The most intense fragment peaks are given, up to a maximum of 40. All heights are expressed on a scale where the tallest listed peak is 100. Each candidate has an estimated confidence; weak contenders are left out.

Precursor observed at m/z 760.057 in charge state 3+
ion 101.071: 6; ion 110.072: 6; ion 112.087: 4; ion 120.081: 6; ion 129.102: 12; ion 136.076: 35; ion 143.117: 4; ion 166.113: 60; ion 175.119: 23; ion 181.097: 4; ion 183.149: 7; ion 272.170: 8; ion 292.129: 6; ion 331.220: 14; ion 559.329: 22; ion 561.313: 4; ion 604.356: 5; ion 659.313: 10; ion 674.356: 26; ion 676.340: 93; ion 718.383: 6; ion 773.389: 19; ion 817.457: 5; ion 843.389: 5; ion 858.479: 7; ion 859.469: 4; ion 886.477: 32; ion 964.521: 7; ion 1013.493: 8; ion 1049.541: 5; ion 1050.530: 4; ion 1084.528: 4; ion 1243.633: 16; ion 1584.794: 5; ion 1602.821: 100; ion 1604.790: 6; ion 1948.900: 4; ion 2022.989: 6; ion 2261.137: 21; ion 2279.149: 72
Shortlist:
- RVSFADPIYQAGLADDIDRR | very high, 99%
PTMs: none; Formula: C99H156N30O32; Cleavages seen: 10 of 19; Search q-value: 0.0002; Taxon: Homo sapiens; Stretches of unproven order: R1-V2, S3-A5, Q10-D15, I17-D18
Peak assignments: 101.07 Q immonium; 112.09 R-NH3 immonium; 120.08 b2-NH3++; 136.08 Y immonium; 166.11 y2++; 175.12 y1+; 292.13 int YQ; 331.22 y2+; 559.33 y4+; 561.31 b5+; 659.31 b6-NH3+; 674.36 y5+; 676.34 b6+; 773.39 b7+; 843.39 y7-NH3+; 858.48 a8+; 886.48 b8+; 1013.49 y9-NH3+; 1049.54 b9+; 1084.53 y10-NH3+; 1602.82 y14+; 1604.79 b15+; 2022.99 y18+

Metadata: Species: Homo sapiens. Affinity-based chemoproteomics was used to find protein targets of the G9a/GLP inhibitor UNC0638 and its inactive control UNC0737. A biotinylated UNC0638 analogue on streptavidin beads enriched binders from MCF7 or PBMC lysates pre-incubated with DMSO, UNC0638 or UNC0737 as competitors. The sample: strain: MCF7; material: whole cell lysate; extract: affinity pull-down on immobilised UNC0965 (biotinylated UNC0638). Peptides were generated by digestion with trypsin. The instrument was Q Exactive. These are deconvoluted peaks, so an ion of higher charge, the precursor included, can appear at its 1+ m/z.